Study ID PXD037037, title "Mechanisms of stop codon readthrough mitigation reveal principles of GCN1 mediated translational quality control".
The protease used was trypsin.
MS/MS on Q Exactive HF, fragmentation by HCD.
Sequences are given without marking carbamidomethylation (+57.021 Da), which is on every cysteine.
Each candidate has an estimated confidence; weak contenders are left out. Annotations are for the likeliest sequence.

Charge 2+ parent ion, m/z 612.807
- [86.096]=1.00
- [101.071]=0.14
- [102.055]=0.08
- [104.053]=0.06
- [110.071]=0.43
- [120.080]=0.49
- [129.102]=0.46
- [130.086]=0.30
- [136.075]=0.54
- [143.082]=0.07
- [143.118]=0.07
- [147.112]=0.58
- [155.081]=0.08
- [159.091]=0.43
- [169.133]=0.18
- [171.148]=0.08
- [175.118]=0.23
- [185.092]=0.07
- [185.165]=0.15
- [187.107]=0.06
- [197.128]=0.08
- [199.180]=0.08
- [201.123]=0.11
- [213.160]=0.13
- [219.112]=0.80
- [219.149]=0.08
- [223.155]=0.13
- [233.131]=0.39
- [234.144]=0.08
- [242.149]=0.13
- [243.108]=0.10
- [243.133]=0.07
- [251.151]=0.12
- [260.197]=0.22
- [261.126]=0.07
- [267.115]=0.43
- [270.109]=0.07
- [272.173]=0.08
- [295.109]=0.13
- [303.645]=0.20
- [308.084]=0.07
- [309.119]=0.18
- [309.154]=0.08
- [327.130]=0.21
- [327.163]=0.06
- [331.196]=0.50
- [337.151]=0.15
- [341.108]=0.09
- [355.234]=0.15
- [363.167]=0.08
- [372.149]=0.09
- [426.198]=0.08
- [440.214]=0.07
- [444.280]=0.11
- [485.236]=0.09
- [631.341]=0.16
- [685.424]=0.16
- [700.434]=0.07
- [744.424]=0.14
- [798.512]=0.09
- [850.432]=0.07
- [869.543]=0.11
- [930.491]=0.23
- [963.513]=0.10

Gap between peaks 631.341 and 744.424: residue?
The distance between the peaks is 113.083, which fits the residue mass of leucine or isoleucine (L/I), 113.084.

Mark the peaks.
147.112 → y1 +K
260.197 → y2 +L
631.341 → y5 +NQE
744.424 → y6 +I
930.491 → y7 +W
295.109 → b2 +YM
129.102 → y1-H2O
130.086 → y1-NH3
267.115 → a2
372.149 → internal NQE
485.236 → internal INQE
86.096 → immonium L/I
101.071 → immonium Q
102.055 → immonium E
104.053 → immonium M
136.075 → immonium Y
159.091 → immonium W

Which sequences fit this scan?
YMWINQELK (secure, 99%)

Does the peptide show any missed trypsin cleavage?
No.

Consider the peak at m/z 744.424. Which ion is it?
It is y6 at m/z 744.424: the last 6 residues (INQELK), charge 1+.

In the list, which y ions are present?
y1, y2, y5, y6 and y7.